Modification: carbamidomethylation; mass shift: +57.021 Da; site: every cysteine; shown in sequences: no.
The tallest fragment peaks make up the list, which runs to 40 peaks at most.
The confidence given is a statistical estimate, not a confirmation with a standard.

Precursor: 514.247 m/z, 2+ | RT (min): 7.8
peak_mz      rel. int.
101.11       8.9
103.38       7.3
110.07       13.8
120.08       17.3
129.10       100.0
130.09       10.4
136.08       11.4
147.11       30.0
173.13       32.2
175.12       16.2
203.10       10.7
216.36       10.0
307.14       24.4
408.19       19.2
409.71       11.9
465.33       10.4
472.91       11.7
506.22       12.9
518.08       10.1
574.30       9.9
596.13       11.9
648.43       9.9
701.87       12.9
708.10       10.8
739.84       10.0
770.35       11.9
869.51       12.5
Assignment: KENTFTCK - almost certain, 99%
Mods: only the fixed ones | Molecular formula: C43H70N12O15S | Calculated mass: 1026.4804 Da | Share of listed intensity explained: 48% | Cleavages seen: 4 of 7 | Observed mass: 1026.479 Da | Residues whose order the peaks leave open: K1-E2, N3-F5
Marked peaks: a1 at 101.11; Imm-F at 120.08; y1-H2O at 129.10; y1-NH3 at 130.09; y1 at 147.11; y2 at 307.14; y3 at 408.19; y6 at 770.35

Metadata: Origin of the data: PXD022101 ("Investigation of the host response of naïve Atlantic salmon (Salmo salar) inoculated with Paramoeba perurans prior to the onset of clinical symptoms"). Biological source: Salmo salar. Sample conditions: material: blood serum. Enzymatic digestion was performed using trypsin. The instrument was Q Exactive, and the fragmentation method was HCD.